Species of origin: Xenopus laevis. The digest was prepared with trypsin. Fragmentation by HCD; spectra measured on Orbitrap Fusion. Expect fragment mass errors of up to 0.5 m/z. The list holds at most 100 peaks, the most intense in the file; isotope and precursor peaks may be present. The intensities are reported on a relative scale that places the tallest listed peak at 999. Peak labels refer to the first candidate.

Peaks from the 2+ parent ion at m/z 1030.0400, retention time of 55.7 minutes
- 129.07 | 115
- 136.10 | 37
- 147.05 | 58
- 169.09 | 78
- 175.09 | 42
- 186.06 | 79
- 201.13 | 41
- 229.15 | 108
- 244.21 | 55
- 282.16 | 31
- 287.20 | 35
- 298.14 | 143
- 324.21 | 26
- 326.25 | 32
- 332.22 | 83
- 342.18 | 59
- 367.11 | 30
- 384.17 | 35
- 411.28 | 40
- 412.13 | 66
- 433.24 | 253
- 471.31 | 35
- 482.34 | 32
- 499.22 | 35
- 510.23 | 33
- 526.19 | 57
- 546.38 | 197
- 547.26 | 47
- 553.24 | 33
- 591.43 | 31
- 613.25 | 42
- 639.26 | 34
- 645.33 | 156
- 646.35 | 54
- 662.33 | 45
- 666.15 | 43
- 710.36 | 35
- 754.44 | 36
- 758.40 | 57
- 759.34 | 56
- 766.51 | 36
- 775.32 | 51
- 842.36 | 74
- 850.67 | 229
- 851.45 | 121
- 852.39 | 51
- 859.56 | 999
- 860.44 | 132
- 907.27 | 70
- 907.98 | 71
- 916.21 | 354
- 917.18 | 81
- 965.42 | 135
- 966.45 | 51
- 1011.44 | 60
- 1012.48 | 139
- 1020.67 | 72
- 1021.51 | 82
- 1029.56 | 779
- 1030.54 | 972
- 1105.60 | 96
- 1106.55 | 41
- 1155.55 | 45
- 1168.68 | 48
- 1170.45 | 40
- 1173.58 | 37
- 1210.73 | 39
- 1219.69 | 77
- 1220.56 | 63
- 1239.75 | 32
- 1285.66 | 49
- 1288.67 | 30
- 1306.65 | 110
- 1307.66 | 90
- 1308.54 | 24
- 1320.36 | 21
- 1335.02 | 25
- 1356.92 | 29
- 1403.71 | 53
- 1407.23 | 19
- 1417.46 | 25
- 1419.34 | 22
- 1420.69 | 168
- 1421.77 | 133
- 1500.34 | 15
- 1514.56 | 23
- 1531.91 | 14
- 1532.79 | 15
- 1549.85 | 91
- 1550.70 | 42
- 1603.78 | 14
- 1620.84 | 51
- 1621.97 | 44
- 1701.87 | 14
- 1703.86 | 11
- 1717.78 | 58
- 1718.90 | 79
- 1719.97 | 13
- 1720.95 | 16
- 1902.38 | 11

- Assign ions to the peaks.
  129.07	y1-H2O
147.05	y1
201.13	a2
229.15	b2
324.21	b3-H2O
332.22	y3
342.18	b3
411.28	a4
433.24	y4
482.34	a5
510.23	b5
546.38	y5
547.26	y5 M+1
639.26	b6
645.33	y6
646.35	y6 M+1
758.40	y7
850.67	y16-H2O++
859.56	y16++
916.21	y17++
1105.60	y10
1106.55	y10 M+1
1170.45	b11
1219.69	y11
1220.56	y11 M+1
1288.67	y12-H2O
1306.65	y12
1307.66	y12 M+1
1403.71	y13-NH3
1420.69	y13
1421.77	y13 M+1
1532.79	y14-NH3
1549.85	y14
1550.70	y14 M+1
1603.78	y15-NH3
1620.84	y15
1621.97	y15 M+1
1717.78	y16

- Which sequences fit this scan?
  IDLPAENSNSEMIVITGKK, probability 0.99

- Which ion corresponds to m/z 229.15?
  What appears at m/z 229.15 is b2, namely the first 2 residues (ID), charge 1+.

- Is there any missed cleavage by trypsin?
  After K18; 1 in total.